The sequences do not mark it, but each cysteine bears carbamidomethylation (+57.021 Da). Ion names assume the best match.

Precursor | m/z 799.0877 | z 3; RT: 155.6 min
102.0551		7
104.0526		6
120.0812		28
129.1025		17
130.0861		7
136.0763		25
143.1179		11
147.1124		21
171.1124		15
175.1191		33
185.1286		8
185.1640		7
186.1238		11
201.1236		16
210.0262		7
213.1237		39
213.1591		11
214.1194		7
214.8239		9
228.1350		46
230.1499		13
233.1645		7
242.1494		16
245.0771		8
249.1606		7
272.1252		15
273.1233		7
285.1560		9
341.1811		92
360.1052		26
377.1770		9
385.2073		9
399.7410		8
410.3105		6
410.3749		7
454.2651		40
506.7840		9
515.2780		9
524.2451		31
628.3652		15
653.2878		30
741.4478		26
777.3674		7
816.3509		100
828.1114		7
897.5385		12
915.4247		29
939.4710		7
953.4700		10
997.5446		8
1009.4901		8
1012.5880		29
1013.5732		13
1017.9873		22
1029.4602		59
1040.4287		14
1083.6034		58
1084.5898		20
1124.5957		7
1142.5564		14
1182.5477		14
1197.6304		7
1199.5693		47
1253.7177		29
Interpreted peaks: 175.1191 y1, 377.1770 y3, 524.2451 y4, 653.2878 y5, 816.3509 y6, 915.4247 y7, 1029.4602 y8, 1142.5564 y9, 1199.5693 y10, 997.5446 y18^2, 186.1238 b2, 515.2780 b5, 628.3652 b6, 741.4478 b7, 399.7410 b8^2, 897.5385 b9, 506.7840 b10^2, 1083.6034 b11, 1253.7177 b13, 273.1233 y2-17, 1182.5477 y10-17, 143.1179 internal LG-28, 171.1124 internal LG, 185.1286 internal AL, 214.1194 internal NV, 228.1350 internal LN, 242.1494 internal ALG, 272.1252 internal GVD, 285.1560 internal GLN, 385.2073 internal LGVD, 102.0551 imm(E), 120.0812 imm(F), 136.0763 imm(Y)
Ranked matches:
* KGTDLLLGVDALGLNVYEFSDR 99%
Modifications: none
Chemical formula: C107H171N27O35
Theoretical neutral mass: 2394.2431 Da
Error: -0.8 ppm
Bond coverage: 18 of 21
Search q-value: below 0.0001
Protein match: FERM domain-containing protein (DPMN_055454, A0A9D4CQT9)
Precursor neutral mass: 2394.241 Da
Residues whose order the peaks leave open: K1-G2, T3-D4, S20-D21

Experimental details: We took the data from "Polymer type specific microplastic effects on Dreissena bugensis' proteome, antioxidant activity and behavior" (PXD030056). The biological source of the sample is Dreissena rostriformis bugensis. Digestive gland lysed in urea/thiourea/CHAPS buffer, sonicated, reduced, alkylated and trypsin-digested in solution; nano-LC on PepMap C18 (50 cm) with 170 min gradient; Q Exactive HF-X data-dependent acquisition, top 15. Conditions of this sample: material: digestive gland. The enzyme used for digestion was trypsin. Source instrument: Q Exactive HF-X.